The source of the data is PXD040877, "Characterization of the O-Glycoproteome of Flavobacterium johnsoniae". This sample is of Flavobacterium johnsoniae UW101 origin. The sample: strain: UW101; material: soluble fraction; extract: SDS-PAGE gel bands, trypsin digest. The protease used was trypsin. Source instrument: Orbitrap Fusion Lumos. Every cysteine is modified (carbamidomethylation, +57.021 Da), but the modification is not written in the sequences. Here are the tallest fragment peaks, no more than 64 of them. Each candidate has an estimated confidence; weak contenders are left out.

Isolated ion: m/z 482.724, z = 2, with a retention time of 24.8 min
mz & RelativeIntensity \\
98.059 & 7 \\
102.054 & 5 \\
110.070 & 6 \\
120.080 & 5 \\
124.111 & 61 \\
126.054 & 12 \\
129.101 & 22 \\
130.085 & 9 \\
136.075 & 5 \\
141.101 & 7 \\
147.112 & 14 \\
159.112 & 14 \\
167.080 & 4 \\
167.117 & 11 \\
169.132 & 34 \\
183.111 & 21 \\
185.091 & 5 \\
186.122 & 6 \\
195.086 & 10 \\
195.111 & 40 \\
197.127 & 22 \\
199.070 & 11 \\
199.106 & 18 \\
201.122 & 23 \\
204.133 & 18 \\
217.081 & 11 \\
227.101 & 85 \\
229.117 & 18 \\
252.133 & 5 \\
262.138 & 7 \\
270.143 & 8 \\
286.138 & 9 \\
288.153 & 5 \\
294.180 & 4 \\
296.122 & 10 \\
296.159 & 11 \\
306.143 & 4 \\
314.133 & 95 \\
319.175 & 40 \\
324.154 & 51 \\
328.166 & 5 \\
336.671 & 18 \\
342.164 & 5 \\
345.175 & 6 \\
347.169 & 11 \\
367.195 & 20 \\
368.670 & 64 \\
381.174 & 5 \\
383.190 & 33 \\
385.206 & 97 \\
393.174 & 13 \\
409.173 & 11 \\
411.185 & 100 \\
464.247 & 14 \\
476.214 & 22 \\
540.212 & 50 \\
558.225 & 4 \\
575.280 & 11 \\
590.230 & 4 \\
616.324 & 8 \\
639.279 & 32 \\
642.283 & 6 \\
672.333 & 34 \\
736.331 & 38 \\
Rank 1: LDPVMM(+15.99)DK
Confidence: uncertain
Other candidates: LDPVM(+15.99)MDK (uncertain)
Positional isomers that this scan does not fully resolve.
Protein's organism: Flavobacterium johnsoniae; Observed mass: 963.433 Da
Ions assigned (best match): y6^2 368.67, y4 540.21, y6 736.33, y6-CH4SO 672.33, y5 639.28, a2 201.12, y1-H2O 129.10, y4-CH4SO 476.21, y6-CH4SO^2 336.67, b2 229.12, y1 147.11, y5-CH4SO 575.28, y3 409.17, y1-NH3 130.09, y2 262.14, y3-CH4SO 345.18